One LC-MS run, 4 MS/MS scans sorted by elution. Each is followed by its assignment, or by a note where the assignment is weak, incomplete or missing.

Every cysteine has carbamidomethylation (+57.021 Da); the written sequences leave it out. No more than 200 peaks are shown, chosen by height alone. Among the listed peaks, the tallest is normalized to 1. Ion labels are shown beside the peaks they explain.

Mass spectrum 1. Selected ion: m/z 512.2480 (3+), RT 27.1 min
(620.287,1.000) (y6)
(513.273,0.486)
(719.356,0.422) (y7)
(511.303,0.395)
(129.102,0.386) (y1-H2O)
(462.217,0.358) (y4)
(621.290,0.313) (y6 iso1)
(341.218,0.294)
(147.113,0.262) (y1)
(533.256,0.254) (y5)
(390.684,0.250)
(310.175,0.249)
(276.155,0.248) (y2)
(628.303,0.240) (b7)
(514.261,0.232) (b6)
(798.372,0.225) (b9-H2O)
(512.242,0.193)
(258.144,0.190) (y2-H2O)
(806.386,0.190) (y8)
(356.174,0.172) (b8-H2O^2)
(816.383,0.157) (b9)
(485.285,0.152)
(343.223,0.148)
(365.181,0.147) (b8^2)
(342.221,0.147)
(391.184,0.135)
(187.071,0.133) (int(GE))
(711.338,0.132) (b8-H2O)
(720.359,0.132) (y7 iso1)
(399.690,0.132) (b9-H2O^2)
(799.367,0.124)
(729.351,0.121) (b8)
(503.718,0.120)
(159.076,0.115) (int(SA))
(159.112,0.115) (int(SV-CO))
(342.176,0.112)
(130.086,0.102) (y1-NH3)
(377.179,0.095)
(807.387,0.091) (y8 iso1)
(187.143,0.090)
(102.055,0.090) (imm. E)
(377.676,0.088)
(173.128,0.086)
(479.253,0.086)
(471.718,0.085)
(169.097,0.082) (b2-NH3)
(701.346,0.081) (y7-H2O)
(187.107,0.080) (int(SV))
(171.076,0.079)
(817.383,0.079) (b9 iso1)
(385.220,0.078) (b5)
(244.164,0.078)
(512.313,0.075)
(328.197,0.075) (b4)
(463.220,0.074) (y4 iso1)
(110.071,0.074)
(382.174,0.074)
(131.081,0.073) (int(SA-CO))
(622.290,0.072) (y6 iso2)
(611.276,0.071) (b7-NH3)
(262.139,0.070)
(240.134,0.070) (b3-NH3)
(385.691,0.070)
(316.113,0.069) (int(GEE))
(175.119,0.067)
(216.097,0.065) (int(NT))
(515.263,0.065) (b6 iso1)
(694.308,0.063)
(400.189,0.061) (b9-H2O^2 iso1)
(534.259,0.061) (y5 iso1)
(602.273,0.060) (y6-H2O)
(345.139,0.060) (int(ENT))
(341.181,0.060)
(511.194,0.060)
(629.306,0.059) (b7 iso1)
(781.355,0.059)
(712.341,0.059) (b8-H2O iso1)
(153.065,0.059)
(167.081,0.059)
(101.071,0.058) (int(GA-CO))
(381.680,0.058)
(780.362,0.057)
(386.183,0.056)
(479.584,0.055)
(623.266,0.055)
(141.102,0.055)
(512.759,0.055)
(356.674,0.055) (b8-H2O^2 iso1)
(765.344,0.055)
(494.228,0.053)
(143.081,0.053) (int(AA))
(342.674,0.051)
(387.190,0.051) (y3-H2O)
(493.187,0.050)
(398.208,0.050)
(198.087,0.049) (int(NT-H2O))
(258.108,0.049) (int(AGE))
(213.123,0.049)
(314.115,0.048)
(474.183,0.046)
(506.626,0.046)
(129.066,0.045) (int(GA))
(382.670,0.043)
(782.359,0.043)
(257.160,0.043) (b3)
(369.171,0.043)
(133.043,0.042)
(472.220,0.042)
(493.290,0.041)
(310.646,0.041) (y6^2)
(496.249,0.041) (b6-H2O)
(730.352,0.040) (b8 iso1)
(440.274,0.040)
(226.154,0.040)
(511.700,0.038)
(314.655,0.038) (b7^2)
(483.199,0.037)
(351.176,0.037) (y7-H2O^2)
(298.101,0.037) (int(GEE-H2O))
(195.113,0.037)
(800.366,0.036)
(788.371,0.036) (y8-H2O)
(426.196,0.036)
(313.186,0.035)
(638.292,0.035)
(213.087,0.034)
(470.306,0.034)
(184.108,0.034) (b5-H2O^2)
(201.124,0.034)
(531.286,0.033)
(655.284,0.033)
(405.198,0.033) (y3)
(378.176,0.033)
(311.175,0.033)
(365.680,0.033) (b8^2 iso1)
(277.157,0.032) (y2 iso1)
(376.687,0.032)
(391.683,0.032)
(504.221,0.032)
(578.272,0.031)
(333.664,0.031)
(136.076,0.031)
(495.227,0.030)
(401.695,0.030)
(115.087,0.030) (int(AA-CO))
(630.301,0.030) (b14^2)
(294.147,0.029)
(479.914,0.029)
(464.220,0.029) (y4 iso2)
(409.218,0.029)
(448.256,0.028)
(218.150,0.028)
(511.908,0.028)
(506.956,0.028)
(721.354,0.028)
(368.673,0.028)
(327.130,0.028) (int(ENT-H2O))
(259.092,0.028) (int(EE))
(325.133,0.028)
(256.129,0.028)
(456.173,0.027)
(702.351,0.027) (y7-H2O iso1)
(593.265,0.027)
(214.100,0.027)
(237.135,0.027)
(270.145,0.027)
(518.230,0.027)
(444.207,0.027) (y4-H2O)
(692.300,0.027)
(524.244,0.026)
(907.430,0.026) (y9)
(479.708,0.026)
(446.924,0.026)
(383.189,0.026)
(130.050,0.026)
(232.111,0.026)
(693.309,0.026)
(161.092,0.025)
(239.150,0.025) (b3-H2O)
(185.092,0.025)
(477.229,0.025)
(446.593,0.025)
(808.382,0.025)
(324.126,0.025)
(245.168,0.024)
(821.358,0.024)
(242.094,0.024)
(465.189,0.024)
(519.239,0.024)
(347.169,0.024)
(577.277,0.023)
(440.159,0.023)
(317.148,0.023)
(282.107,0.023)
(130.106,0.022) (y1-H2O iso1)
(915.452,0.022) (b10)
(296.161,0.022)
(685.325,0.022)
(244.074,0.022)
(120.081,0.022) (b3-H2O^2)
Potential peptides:
1) KGAAGENTSVSAGEEK (secure, 99%)
Precursor error: -3.2 ppm
Order not fixed by the main ion series: K1-A3

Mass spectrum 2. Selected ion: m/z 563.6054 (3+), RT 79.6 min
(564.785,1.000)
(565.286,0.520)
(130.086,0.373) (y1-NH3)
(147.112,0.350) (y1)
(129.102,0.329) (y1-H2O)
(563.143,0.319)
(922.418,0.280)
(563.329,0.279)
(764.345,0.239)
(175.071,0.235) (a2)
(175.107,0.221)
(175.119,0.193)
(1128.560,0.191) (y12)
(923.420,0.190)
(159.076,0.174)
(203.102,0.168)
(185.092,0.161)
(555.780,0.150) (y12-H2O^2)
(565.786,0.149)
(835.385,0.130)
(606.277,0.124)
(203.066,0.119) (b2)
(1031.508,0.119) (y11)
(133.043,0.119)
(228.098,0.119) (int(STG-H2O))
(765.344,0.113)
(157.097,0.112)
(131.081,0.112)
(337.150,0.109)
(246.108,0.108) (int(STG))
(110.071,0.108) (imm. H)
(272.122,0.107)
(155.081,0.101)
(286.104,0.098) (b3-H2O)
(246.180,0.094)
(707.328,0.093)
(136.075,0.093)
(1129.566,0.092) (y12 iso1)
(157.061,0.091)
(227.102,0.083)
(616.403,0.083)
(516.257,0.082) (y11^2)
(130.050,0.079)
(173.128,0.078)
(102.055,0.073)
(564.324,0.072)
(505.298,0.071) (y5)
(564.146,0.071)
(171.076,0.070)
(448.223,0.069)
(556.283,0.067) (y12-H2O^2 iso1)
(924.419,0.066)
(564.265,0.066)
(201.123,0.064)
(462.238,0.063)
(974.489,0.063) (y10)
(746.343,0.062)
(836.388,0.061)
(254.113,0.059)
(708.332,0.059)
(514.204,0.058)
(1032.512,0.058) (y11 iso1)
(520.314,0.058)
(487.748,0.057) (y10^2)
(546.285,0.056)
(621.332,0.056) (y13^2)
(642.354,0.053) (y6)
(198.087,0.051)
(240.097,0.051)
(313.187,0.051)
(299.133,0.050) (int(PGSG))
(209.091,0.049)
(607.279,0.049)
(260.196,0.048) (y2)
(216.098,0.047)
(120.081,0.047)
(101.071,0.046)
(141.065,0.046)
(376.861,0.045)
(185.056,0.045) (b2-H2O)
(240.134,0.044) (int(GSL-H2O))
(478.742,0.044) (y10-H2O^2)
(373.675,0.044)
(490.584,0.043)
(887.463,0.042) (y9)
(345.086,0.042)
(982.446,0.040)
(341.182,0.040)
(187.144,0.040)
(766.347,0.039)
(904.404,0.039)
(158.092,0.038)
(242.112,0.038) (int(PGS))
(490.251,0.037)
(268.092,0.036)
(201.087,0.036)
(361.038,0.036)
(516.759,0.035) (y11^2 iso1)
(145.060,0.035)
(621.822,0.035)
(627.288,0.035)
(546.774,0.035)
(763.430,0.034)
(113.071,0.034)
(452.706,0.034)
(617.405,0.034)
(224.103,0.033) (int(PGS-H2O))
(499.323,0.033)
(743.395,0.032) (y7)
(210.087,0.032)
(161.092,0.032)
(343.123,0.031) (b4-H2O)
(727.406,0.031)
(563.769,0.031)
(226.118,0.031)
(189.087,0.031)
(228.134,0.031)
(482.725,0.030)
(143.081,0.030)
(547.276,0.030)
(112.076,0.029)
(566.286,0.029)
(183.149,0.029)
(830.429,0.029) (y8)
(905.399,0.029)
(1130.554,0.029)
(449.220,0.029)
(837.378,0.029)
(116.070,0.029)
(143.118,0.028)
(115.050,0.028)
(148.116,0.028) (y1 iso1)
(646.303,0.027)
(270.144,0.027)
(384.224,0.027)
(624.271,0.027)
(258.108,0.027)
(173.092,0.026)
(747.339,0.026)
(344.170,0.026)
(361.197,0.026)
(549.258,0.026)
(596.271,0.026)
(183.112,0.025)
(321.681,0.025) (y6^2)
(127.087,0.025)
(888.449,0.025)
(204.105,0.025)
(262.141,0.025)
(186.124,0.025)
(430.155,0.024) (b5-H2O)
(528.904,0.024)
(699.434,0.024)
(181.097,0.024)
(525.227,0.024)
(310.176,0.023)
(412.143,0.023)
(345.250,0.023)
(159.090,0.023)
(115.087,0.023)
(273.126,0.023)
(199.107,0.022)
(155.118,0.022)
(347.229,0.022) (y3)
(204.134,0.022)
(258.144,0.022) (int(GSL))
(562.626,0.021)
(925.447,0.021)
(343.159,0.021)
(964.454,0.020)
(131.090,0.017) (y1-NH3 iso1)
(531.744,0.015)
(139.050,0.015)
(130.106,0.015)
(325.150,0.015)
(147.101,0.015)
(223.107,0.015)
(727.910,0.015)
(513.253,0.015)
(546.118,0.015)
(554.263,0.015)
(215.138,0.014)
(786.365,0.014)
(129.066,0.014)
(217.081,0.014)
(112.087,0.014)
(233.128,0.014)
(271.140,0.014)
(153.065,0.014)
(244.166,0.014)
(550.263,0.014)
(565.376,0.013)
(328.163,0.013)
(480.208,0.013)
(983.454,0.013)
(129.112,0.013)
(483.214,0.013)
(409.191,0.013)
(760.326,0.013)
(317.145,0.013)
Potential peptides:
1) DSTGSLPGSGSTHGTSLK (secure, 99%)
Precursor error: -4.1 ppm
Order not fixed by the main ion series: D1-S2, T3-S5, G14-T15

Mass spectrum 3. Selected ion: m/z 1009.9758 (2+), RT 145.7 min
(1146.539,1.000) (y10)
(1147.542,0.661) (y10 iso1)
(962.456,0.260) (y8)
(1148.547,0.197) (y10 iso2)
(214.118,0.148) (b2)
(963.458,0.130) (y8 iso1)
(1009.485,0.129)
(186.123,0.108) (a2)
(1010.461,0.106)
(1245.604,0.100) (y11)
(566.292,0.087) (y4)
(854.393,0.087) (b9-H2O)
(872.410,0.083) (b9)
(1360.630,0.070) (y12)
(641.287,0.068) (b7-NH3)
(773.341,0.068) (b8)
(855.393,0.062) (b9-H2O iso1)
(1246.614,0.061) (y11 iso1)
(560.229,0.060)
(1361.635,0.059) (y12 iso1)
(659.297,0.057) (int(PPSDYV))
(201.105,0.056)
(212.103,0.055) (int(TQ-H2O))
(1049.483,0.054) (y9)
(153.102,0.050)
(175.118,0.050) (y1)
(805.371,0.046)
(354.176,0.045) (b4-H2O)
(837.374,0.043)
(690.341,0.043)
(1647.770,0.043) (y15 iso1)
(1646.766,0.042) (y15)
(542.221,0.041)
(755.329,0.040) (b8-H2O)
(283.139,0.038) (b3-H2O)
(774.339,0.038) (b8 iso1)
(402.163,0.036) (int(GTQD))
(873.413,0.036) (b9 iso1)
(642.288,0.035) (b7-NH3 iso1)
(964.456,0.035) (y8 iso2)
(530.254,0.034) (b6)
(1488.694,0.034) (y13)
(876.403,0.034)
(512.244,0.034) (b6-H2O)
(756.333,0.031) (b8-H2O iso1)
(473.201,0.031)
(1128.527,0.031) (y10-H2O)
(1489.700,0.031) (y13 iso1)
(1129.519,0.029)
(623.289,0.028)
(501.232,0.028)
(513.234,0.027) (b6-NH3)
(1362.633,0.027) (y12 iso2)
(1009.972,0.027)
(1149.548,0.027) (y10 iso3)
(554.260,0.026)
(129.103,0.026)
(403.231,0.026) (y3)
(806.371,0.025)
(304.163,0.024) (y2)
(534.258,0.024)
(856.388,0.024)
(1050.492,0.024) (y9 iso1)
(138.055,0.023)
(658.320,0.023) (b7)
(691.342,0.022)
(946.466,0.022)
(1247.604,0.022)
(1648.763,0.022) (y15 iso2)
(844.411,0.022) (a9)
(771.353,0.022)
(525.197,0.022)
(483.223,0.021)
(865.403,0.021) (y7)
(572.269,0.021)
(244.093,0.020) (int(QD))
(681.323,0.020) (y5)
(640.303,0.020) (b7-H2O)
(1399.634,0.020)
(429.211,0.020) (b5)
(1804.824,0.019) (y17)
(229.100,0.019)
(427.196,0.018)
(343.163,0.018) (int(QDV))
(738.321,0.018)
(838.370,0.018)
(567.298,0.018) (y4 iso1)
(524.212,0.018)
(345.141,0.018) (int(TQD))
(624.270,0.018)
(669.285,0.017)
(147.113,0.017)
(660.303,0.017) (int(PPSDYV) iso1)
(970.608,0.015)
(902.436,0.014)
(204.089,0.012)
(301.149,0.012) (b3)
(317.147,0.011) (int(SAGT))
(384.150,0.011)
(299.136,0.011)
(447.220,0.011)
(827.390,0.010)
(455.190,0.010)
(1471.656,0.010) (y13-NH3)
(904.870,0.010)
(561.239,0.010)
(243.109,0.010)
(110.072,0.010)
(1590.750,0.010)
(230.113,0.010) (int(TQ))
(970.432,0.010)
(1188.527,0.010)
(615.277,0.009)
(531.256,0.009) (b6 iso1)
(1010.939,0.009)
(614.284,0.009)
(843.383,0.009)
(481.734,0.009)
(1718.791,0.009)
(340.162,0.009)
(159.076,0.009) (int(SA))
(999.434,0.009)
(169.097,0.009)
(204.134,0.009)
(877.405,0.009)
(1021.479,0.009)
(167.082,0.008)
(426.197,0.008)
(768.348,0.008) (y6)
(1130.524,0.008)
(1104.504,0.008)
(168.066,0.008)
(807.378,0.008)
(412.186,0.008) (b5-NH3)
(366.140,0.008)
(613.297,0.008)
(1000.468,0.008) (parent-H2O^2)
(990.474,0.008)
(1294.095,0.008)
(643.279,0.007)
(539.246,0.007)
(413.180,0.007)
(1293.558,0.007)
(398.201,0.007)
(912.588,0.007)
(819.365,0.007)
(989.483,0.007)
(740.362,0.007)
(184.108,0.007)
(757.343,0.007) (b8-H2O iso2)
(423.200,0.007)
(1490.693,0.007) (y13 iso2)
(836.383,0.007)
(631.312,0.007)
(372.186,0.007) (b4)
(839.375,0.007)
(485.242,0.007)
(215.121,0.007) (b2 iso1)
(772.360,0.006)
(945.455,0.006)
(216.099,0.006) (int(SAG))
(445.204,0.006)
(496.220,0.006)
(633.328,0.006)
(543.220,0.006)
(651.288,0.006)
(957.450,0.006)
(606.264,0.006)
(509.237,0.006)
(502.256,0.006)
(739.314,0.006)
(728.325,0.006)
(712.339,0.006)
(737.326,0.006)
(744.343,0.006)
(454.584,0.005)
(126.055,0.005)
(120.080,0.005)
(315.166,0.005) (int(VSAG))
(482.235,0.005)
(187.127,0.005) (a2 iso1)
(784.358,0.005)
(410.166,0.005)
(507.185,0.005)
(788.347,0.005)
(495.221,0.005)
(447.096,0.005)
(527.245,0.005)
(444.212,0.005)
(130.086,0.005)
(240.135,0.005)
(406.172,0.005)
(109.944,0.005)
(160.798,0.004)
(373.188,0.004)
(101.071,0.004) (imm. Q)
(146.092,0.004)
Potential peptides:
1) NVSAGTQDVPSPPSDYVER at M+1 (probable, 90%)
Order not fixed by the main ion series: N1-V2

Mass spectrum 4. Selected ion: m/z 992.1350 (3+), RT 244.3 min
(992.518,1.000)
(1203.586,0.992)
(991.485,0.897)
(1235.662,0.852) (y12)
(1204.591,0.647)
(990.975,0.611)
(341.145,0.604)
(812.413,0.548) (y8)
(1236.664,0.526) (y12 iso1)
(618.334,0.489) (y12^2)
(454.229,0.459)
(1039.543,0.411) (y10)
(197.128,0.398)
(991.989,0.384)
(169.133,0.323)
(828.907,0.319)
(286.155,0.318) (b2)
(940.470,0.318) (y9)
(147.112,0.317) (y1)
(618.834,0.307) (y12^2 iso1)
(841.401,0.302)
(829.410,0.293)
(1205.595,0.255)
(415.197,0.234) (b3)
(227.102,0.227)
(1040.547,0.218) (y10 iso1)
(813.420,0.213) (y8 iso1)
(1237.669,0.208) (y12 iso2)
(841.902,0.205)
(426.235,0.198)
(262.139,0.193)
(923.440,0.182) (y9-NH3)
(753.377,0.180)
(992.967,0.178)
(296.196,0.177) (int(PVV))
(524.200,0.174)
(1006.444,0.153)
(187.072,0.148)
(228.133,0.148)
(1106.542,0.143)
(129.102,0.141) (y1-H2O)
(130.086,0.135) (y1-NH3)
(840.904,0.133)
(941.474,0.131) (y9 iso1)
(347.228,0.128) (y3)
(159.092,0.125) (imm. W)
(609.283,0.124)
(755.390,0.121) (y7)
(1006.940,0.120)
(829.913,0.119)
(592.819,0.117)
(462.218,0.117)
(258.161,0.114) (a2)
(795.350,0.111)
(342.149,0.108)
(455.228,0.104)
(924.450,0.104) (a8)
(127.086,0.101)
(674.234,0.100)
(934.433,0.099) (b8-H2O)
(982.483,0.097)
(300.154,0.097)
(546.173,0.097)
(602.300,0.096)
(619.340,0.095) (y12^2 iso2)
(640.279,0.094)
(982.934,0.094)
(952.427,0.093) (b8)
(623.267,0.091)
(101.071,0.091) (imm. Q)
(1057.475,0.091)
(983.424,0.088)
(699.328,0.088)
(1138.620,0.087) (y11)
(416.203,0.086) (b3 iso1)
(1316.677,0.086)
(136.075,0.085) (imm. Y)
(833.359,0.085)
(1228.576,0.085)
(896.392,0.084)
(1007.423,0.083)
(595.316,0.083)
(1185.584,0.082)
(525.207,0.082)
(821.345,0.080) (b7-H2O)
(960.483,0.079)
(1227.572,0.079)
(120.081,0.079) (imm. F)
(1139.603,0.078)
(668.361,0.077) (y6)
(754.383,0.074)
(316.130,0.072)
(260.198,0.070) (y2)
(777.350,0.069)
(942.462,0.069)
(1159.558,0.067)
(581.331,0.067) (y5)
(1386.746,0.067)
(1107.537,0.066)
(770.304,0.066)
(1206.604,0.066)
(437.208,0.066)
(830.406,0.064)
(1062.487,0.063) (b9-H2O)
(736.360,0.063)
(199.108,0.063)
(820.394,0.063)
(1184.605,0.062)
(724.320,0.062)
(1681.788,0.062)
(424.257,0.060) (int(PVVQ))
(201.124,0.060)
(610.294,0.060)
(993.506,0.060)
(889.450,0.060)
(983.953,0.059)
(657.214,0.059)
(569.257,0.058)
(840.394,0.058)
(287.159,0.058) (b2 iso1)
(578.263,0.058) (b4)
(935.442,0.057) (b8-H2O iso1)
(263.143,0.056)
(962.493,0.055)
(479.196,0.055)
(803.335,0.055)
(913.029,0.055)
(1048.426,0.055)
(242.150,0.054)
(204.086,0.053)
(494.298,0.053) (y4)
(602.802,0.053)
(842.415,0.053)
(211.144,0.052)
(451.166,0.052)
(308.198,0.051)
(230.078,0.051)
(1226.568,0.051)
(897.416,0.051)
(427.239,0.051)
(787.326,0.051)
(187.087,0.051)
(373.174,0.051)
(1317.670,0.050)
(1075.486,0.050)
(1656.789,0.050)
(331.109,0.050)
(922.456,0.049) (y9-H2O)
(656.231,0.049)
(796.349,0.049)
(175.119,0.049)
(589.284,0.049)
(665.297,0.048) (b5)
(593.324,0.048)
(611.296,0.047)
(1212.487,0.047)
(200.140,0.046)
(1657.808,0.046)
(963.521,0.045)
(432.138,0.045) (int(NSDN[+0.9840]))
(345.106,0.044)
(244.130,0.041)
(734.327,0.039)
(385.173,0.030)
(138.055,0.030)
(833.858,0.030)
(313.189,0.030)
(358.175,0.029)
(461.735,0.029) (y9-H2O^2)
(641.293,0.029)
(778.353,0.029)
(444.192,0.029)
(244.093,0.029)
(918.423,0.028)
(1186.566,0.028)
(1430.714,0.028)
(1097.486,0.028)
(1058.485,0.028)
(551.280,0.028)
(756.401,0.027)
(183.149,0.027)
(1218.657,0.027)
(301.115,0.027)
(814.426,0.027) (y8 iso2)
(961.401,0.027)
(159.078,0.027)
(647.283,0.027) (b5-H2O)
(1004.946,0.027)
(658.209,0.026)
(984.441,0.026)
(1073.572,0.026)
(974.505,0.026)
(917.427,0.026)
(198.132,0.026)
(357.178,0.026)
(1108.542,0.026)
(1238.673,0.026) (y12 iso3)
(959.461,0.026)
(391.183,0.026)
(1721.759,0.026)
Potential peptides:
1) VWEYSSSIQNSDN[+0.9840]DLPVVQGSSSFSLK (uncertain, 50%)
2) VWEYSSSIQN[+0.9840]SDNDLPVVQGSSSFSLK (uncertain, 40%)
3) VWEYSSSIQ[+0.9840]NSDNDLPVVQGSSSFSLK (outside chance, 5%)
Localization is not certain.

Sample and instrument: Sample: Homo sapiens. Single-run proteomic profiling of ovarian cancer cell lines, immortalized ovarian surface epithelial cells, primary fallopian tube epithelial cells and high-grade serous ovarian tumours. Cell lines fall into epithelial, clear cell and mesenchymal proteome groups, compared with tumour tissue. Experimental condition: material: cell line; strain: PEO4. Protease for the digest: trypsin. The data were collected using HCD fragmentation.